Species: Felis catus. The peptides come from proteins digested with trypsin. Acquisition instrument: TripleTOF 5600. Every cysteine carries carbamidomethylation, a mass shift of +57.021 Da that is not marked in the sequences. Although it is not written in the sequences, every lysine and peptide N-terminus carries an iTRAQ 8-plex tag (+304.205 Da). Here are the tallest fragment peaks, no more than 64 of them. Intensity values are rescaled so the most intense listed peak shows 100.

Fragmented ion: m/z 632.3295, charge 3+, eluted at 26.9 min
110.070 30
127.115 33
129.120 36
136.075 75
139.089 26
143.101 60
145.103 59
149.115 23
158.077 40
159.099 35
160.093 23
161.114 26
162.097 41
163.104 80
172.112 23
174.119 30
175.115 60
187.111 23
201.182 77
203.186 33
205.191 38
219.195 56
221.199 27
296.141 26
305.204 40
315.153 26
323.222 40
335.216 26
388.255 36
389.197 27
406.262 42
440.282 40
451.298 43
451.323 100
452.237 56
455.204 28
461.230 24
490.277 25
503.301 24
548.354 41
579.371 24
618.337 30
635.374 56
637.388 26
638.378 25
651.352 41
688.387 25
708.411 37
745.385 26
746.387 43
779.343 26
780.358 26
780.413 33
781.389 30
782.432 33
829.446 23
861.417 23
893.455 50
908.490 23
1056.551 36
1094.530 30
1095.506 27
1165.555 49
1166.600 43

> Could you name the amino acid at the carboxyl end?
Lysine, written K.

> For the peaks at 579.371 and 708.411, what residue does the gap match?
They sit 129.040 apart, and that matches glutamate (E) (residue mass 129.043).

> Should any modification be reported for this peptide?
Yes, namely oxidation on M1.

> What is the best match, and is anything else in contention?
M(ox)AQELYMEQK (highly likely)

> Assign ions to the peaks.
immonium Y	136.08
y(1)+	451.32
y(2)+	579.37
b(3)+	651.35
y(3)+	708.41
b(5)+	893.46
b(6)+	1056.55